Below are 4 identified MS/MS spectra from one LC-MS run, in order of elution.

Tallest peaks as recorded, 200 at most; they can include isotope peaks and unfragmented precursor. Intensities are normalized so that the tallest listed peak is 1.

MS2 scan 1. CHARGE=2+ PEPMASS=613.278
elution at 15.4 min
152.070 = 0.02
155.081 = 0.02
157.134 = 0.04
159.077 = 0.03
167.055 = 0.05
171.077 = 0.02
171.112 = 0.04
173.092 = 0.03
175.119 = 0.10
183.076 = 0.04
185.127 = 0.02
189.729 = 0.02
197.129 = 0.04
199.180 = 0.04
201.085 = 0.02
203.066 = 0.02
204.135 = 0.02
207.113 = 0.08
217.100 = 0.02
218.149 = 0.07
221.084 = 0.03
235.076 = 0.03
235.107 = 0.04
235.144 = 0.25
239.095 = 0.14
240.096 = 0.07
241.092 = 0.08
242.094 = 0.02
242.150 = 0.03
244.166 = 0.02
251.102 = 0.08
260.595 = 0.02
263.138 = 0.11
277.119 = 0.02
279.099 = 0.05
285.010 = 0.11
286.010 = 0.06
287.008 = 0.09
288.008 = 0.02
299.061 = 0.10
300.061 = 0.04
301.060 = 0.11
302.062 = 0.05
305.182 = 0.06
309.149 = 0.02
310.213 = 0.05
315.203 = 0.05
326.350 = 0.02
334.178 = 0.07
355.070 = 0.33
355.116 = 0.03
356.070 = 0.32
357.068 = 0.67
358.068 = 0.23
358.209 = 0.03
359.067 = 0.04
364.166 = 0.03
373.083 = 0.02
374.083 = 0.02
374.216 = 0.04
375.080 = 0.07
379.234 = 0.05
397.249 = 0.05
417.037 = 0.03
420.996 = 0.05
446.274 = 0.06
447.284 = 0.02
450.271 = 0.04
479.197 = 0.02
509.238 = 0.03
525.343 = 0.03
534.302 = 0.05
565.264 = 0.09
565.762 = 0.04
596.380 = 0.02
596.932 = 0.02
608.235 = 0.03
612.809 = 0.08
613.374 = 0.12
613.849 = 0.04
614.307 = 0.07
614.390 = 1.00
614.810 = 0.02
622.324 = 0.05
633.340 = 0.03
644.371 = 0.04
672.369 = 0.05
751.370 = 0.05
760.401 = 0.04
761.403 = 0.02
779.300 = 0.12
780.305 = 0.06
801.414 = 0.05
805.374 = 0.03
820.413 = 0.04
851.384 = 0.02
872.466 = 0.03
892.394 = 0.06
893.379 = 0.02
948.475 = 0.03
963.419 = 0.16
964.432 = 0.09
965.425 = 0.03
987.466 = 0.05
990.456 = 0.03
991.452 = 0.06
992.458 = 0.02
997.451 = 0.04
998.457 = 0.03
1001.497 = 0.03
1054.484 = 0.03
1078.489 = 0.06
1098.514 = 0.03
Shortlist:
  YVAIGNEDC[Carbamidomethyl]GK	99%
Formula: C51H80N14O19S | Theoretical neutral mass: 1224.5445 Da | Bonds covered: 7 of 10 | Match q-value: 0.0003
Labelled peaks: 204.135 y(2) +GK, 364.166 y(3) +C[Carbamidomethyl], 479.197 y(4) +D, 608.235 y(5) +E, 779.300 y(7) +GN, 892.394 y(8) +I, 963.419 y(9) +A, 263.138 b(2) +YV, 334.178 b(3) +A, 235.144 a(2), 780.305 y(7) iso1

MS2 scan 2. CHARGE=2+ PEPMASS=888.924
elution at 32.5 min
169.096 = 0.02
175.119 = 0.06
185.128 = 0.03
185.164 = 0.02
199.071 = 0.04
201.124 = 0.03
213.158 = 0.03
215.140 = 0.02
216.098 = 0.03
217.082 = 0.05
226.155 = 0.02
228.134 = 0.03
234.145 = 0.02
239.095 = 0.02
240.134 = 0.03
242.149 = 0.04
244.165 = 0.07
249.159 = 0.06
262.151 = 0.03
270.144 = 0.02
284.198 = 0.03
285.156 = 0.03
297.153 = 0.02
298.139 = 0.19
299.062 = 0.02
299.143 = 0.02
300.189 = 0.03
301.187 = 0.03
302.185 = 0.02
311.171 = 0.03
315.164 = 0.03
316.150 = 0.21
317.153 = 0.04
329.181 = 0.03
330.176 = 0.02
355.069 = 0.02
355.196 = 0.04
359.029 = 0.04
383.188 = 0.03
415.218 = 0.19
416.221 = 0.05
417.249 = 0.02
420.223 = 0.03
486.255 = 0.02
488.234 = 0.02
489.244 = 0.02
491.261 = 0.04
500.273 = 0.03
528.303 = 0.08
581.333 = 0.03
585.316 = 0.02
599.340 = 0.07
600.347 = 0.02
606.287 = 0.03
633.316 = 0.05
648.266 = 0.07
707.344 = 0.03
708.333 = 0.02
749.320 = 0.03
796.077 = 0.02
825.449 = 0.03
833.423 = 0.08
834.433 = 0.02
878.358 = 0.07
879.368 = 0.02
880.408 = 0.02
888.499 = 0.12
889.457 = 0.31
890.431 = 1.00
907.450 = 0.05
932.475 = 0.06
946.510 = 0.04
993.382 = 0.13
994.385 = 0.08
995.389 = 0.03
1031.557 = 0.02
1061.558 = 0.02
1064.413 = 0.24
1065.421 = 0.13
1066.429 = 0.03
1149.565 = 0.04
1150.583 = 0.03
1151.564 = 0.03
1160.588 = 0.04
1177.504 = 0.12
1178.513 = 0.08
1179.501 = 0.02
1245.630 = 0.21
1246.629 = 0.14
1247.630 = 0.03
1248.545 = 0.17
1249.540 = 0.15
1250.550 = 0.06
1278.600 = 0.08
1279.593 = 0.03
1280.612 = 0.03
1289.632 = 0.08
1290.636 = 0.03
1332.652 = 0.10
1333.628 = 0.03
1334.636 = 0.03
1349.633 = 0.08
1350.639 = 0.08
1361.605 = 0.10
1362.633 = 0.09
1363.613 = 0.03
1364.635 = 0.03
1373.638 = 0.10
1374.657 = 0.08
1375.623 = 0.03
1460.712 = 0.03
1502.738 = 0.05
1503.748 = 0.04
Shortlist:
  GGIGC[Carbamidomethyl]SPSDLSISELER	90%
Formula: C72H121N21O29S | Theoretical neutral mass: 1775.8360 Da | Bonds covered: 10 of 16 | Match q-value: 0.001
Labelled peaks: 175.119 y(1) +R, 417.249 y(3) +LE, 633.316 y(5) +SE, 833.423 y(7) +SI, 946.510 y(8) +L, 1061.558 y(9) +D, 1245.630 y(11) +PS, 1332.652 y(12) +S, 228.134 b(3) +GGI, 285.156 b(4) +G, 880.408 precursor-NH3(2+), 834.433 y(7) iso1, 1246.629 y(11) iso1, 1247.630 y(11) iso2
Another precursor seems to contribute: DTVVIALADETC[Carbamidomethyl]DEPK (2+, m/z 888.42): 217.082 b(2), 244.165 y(2), 316.150 b(3), 415.218 b(4), 488.234 y(4), 528.303 b(5), 599.340 b(6), 648.266 y(5), 878.358 y(7), 993.382 y(8), 1064.413 y(9), 1177.504 y(10), 1248.545 y(11)

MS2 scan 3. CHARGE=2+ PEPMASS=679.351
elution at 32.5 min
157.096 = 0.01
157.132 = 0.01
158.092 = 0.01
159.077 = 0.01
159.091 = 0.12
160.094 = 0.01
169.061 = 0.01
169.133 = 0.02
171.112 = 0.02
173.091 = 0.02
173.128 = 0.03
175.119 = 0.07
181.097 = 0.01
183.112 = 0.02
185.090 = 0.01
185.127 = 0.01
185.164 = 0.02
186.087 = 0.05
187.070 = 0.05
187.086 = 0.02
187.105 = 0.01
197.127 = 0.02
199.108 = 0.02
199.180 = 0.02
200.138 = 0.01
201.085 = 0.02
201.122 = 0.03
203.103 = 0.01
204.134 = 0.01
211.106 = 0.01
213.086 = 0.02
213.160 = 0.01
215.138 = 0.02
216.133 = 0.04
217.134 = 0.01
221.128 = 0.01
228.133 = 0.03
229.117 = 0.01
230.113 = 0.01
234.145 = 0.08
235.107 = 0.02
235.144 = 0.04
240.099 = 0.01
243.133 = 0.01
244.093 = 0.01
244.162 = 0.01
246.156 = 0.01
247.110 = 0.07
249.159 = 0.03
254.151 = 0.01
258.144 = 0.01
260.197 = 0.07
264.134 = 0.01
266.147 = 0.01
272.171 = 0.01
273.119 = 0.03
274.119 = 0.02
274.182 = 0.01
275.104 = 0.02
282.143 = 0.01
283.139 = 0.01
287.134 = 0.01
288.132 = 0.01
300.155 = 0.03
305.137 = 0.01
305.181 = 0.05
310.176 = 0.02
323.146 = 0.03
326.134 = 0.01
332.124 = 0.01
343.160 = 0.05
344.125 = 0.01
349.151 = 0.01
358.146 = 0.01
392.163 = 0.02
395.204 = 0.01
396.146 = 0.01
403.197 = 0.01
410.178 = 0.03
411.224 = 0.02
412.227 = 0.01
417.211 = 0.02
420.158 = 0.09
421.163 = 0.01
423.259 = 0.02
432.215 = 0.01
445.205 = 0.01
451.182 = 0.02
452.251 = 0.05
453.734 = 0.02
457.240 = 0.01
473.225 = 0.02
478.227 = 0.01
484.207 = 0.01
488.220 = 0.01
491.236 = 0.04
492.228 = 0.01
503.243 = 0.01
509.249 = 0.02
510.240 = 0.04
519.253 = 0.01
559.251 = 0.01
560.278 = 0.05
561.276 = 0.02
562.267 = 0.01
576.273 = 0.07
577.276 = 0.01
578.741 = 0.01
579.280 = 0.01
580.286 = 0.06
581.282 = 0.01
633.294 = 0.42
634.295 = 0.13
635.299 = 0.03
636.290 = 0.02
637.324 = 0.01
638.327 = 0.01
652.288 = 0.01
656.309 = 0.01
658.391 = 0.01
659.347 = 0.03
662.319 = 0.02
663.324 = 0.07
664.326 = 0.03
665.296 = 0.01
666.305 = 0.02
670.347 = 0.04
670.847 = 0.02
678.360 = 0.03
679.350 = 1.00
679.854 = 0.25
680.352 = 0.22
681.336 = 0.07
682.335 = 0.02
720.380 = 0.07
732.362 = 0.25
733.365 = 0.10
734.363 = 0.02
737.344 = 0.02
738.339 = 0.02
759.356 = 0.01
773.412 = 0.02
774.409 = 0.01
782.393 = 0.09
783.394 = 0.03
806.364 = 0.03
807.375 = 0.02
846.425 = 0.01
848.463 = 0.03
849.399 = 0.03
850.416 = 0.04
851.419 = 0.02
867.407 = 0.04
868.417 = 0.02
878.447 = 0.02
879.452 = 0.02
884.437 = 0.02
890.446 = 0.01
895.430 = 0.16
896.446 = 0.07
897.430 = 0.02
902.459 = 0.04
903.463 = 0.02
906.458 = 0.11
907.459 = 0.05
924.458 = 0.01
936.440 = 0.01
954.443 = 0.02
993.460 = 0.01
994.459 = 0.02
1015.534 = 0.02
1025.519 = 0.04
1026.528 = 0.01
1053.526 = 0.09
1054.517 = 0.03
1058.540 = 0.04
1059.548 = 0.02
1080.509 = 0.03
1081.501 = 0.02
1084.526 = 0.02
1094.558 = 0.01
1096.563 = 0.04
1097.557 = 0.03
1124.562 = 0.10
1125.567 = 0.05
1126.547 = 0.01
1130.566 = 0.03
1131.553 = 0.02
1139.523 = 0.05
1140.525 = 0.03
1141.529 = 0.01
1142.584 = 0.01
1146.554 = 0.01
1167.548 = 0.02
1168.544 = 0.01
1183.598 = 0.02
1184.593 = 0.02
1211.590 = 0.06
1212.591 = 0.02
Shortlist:
  [Gln->pyro-Glu]-QGANRPLWFASK	98%
Formula: C63H92N18O16 | Theoretical neutral mass: 1356.6939 Da | Bonds covered: 8 of 11 | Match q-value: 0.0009
Labelled peaks: 234.145 y(2) +SK, 305.181 y(3) +A, 452.251 y(4) +F, 638.327 y(5) +W, 848.463 y(7) +PL, 169.061 b(2) +[Gln->pyro-Glu]-QG, 240.099 b(3) +A, 510.240 b(5) +NR, 720.380 b(7) +PL, 906.458 b(8) +W, 453.734 b(8)(2+), 1053.526 b(9) +F, 1124.562 b(10) +A, 1211.590 b(11) +S, 216.133 y(2)-H2O, 492.228 b(5)-H2O, 1096.563 a(10), 1183.598 a(11), 670.347 precursor-H2O(2+), 679.350 precursor(2+), 159.091 W immonium, 160.094 W immonium iso1, 217.134 y(2)-H2O iso1, 670.847 precursor-H2O(2+) iso1, 679.854 precursor(2+) iso1, 680.352 precursor(2+) iso2, 907.459 b(8) iso1, 1097.557 a(10) iso1, 1125.567 b(10) iso1, 1184.593 a(11) iso1, 1212.591 b(11) iso1

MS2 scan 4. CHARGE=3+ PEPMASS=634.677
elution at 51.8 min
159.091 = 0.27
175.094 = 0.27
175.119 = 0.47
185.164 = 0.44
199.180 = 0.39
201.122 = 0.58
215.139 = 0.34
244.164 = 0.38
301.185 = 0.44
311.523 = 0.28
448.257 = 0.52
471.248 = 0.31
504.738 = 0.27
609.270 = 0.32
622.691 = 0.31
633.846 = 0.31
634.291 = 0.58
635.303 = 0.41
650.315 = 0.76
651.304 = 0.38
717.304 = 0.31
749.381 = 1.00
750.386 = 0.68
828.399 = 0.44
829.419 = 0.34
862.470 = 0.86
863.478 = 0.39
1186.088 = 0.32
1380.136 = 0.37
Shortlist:
  VLDELEEVLLVSDFGPK	90%
Formula: C87H140N18O29 | Theoretical neutral mass: 1901.0034 Da | Bonds covered: 7 of 16 | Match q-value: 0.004
Labelled peaks: 244.164 y(2) +PK, 301.185 y(3) +G, 448.257 y(4) +F, 650.315 y(6) +SD, 749.381 y(7) +V, 862.470 y(8) +L, 828.399 b(7), 185.164 a(2), 471.248 LDEL internal, 750.386 y(7) iso1, 863.478 y(8) iso1

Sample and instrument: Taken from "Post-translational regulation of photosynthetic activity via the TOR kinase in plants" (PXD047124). The sample material stems from Nicotiana benthamiana. Sample conditions: material: leaf; treatment: biotin labelling; time: 30 min; extract: streptavidin enrichment of biotinylated proteins. Proteins were proteolysed with trypsin. MS instrument: Q Exactive | fragmentation: HCD.